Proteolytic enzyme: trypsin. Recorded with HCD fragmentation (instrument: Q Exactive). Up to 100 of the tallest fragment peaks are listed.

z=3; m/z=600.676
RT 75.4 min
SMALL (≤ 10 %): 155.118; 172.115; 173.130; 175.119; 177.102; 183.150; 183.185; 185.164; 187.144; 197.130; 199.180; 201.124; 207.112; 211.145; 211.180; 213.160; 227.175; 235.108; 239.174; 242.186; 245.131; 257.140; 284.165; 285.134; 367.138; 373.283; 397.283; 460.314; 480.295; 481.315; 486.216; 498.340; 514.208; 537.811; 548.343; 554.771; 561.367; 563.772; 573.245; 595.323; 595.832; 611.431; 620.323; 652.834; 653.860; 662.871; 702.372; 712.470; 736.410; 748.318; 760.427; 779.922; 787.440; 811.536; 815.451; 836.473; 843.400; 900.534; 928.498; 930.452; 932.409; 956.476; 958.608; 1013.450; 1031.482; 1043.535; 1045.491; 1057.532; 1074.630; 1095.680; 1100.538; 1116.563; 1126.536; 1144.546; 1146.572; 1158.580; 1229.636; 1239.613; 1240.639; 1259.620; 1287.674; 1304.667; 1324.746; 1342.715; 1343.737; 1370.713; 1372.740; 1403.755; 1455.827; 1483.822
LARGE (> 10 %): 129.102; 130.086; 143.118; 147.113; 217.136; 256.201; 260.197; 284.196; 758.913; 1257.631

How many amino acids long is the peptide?
The peptide is 15 residues long.

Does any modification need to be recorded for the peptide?
Yes: carbamidomethylation on the N-terminus.

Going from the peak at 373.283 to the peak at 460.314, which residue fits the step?
The gap equals 87.031 and corresponds to serine (S), which has a residue mass of 87.032.

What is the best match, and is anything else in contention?
[Carbamidomethyl]-ILLVDDDRELTSLLK (85%)

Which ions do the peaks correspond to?
129.102 y1-18
130.086 y1-17
143.118 a1
147.113 y1
173.130 int(SL-28)
185.164 int(LV-28)
187.144 y3^2
199.180 int(LL-28)
201.124 int(SL)
213.160 int(LV)
227.175 int(LL)
242.186 y2-18
256.201 a2
260.197 y2
284.196 b2
373.283 y3
397.283 b3
460.314 y4
480.295 y8^2
537.811 y9^2
561.367 y5
595.323 y10^2
620.323 b10^2
652.834 y11^2
702.372 y12^2
758.913 y13^2
815.451 y14^2
1074.630 y9
1304.667 y11
1403.755 y12